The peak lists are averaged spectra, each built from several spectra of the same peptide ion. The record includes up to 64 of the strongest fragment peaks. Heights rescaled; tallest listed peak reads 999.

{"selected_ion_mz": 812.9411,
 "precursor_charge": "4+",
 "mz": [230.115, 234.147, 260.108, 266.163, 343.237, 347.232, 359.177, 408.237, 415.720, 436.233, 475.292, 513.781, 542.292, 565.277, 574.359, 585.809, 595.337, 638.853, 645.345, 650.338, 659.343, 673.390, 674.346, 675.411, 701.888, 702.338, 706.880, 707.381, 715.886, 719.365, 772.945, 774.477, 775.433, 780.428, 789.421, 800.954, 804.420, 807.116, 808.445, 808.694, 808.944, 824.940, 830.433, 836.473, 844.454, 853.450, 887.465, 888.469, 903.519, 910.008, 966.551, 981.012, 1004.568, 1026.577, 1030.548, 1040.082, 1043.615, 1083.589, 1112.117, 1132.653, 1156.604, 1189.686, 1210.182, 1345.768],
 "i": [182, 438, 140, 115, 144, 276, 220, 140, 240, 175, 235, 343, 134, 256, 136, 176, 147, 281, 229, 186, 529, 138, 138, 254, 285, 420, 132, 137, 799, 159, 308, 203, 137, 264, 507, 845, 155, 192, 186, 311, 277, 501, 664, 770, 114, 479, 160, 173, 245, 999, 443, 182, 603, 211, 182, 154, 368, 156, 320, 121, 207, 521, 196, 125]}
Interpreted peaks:
m/z 234.147: y2
m/z 266.163: int. HK
m/z 347.232: y3
m/z 408.237: a5
m/z 415.720: b8++
m/z 436.233: b5
m/z 475.292: y4
m/z 513.781: b10++
m/z 542.292: b11++
m/z 565.277: b6
m/z 574.359: y5
m/z 585.809: b12++
m/z 650.338: b13-H2O++
m/z 659.343: b13++
m/z 673.390: y13++
m/z 674.346: a7
m/z 675.411: y6
m/z 702.338: b7
m/z 706.880: b14-H2O++
m/z 707.381: b14-H2O++ M+1
m/z 715.886: b14++
m/z 774.477: y7
m/z 789.421: b15++
m/z 800.954: y16++
m/z 807.116: y24+++
m/z 808.445: prec-H2O++++
m/z 808.694: prec-NH3++++
m/z 808.944: prec-NH3++++ M+1
m/z 824.940: b16++
m/z 830.433: b8
m/z 836.473: y17++
m/z 853.450: b17++
m/z 903.519: y8
m/z 910.008: y18++
m/z 966.551: y19++
m/z 981.012: b20++
m/z 1004.568: y9
m/z 1030.548: b21++
m/z 1040.082: y20++
m/z 1083.589: prec+++
m/z 1112.117: y22++
m/z 1189.686: y11
m/z 1210.182: y24++
m/z 1345.768: y13
Peptide: AGLGHEHKPVGSFLFAGPTGVGKTEVTVQLSK
Est. probability: 99%
Modifications: none | Chemical formula: C147H234N40O43 | Bonds covered: 23 of 31

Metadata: The sample was sourced from Escherichia coli. Precursors were fragmented using HCD.